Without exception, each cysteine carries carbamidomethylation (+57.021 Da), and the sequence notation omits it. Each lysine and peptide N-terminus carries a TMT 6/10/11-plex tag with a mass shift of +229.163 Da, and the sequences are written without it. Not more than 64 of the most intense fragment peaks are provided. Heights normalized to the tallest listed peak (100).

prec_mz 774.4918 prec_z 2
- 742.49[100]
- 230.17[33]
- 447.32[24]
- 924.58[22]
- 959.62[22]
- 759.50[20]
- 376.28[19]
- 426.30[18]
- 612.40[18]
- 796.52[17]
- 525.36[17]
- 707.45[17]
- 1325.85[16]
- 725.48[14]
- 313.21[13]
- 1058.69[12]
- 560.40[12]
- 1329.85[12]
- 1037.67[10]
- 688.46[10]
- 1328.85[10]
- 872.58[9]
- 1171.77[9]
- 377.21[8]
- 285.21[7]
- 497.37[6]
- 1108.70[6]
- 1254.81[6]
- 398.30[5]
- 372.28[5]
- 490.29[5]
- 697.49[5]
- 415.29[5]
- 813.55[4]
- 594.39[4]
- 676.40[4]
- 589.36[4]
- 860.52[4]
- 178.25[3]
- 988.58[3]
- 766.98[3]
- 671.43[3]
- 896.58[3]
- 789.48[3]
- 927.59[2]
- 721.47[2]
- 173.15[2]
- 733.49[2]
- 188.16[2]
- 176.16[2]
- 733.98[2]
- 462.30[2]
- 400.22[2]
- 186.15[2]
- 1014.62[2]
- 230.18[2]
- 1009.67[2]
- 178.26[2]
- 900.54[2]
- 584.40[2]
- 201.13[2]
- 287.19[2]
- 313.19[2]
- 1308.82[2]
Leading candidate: M[+15.9949]LVSLAQIAK - high, 99%
Monoisotopic mass: 1546.9522 Da
Precursor error: +10.9 ppm
Explained intensity: 74%
Backbone bonds with an ion: 9 of 9
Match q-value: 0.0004
Neutral mass: 1546.969 Da
Residues whose order the peaks leave open: none
Peak labels: 230.17 [intact tag]; 313.19 [int(LAQ)]; 376.28 [y1]; 377.21 [b1]; 400.22 [int(SLAQ)]; 426.30 [b2-64]; 447.32 [y2]; 462.30 [a2]; 490.29 [b2]; 525.36 [b3-64]; 560.40 [y3]; 589.36 [b3]; 612.40 [b4-64]; 671.43 [y4-17]; 676.40 [b4]; 688.46 [y4]; 725.48 [b5-64]; 742.49 [parent-64(2+)]; 759.50 [y5]; 789.48 [b5]; 796.52 [b6-64]; 860.52 [b6]; 872.58 [y6]; 924.58 [b7-64]; 959.62 [y7]; 988.58 [b7]; 1037.67 [b8-64]; 1058.69 [y8]; 1108.70 [b9-64]; 1171.77 [y9]

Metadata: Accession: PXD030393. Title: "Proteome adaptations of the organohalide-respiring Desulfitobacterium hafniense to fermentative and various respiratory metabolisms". Sample from Desulfitobacterium hafniense DCB-2. Recorded for this sample: strain: DCB-2; material: cells; extract: OFF-Gel peptide fraction; fraction: 12. The proteins were cleaved with trypsin. Note that the data were acquired on Orbitrap Fusion Lumos with HCD fragmentation.